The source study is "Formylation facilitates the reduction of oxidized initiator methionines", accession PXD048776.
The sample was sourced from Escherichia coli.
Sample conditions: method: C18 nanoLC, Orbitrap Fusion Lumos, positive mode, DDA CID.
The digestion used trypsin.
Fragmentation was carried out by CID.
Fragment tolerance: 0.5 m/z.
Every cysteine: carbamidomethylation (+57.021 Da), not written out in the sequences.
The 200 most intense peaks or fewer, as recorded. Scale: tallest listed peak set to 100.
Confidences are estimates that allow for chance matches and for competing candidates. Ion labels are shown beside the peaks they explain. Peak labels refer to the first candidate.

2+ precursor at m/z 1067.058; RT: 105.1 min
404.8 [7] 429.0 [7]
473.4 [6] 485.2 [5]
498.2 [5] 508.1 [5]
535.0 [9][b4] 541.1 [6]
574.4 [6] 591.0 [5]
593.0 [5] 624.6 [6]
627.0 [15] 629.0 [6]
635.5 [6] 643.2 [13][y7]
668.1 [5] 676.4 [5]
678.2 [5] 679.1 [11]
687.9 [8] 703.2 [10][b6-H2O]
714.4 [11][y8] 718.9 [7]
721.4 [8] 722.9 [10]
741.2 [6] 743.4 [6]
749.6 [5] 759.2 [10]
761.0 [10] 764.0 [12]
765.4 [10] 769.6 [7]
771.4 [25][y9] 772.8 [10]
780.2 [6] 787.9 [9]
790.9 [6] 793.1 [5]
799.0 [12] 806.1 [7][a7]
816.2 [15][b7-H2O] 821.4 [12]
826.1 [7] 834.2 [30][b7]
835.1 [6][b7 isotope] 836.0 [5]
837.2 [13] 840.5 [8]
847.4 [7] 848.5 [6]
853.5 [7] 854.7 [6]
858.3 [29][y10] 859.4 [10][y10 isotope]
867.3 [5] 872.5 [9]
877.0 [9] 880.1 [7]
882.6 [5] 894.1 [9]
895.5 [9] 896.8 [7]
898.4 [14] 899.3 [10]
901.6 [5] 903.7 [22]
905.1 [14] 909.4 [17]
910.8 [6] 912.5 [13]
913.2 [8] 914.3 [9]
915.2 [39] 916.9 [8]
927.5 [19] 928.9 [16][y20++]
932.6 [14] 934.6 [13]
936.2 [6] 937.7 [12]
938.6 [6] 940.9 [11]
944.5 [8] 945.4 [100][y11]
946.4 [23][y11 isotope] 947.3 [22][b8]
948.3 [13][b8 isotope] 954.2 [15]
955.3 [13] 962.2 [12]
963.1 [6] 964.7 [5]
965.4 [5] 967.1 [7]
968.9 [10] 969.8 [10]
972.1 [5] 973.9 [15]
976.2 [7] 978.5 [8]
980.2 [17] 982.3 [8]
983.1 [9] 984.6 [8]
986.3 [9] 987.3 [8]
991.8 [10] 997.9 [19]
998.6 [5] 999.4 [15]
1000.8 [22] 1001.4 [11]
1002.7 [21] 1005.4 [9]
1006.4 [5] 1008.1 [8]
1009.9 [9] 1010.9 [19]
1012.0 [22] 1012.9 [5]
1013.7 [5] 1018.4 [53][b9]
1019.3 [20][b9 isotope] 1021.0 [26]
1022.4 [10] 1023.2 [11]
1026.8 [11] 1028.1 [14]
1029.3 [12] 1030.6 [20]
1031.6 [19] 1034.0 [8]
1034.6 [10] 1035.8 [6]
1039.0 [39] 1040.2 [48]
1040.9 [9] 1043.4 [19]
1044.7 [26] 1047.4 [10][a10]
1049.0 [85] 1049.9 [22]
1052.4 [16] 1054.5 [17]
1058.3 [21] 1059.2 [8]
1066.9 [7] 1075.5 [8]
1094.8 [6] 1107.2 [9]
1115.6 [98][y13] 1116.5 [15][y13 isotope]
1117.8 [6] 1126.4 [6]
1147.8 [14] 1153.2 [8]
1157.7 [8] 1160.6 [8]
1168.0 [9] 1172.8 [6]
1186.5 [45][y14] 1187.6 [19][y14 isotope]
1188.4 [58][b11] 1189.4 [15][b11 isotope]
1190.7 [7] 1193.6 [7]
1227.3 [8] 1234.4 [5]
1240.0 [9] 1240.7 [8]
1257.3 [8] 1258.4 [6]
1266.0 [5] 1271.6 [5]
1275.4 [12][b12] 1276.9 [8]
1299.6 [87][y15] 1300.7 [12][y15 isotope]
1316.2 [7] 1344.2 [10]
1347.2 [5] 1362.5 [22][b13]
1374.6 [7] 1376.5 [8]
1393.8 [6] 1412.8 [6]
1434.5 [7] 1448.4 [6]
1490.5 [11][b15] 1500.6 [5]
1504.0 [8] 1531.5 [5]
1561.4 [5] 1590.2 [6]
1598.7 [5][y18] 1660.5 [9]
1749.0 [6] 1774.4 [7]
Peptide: LM(diox)EEEGILAGISSGAAVAAALK 85%
Modified residues: dioxidation on M2 | Theoretical neutral mass: 2132.1035 Da | Intensity explained: 32% | Protein: Cysteine synthase A (cysK, P0ABK6) | Position in protein: 262-283 | Protein's organism: Escherichia coli | Measured neutral mass: 2132.101 Da | Order taken from the database: L1-M2, E5-I7, G10-I11, A16-K22